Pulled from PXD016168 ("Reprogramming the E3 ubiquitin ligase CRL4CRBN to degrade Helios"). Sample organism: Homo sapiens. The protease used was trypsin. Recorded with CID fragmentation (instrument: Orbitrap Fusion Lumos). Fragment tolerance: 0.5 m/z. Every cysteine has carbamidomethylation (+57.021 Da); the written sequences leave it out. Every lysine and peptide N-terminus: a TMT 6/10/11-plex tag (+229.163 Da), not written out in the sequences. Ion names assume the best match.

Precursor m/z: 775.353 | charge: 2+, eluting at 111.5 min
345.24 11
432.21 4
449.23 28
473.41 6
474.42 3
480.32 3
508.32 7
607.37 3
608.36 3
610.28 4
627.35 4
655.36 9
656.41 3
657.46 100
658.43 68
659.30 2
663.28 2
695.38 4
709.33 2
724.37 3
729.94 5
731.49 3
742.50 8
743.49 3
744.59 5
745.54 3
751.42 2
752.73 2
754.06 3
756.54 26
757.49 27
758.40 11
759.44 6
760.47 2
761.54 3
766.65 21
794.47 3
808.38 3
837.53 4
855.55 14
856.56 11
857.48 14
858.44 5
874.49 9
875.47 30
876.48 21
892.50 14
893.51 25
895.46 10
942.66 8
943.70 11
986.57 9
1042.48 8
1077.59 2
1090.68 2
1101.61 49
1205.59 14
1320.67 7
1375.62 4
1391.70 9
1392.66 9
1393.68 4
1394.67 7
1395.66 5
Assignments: b1 at 345.24, y3-NH3 at 432.21, y3 at 449.23, a2 at 480.32, b2 at 508.32, a3 at 627.35, b3 at 655.36, b3 isotope at 656.41, y5 at 695.38, b4-H2O at 724.37, b4 at 742.50, b4 isotope at 743.49, precursor-H2O^2+ at 766.65, y6 at 808.38, b5-H2O at 837.53, b5 at 855.55, y7 at 895.46, b6 at 986.57, y8 at 1042.48, b7 at 1101.61, y9 at 1205.59, b9 at 1375.62
Plausible peptides:
1. DYFSLMDCNR 99%
Modifications: only the fixed ones; Theoretical neutral mass: 1548.6904 Da; Intensity explained: 31%; Backbone bonds with an ion: 8 of 9; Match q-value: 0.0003; Precursor neutral mass: 1548.691 Da; Order taken from the database: C8-N9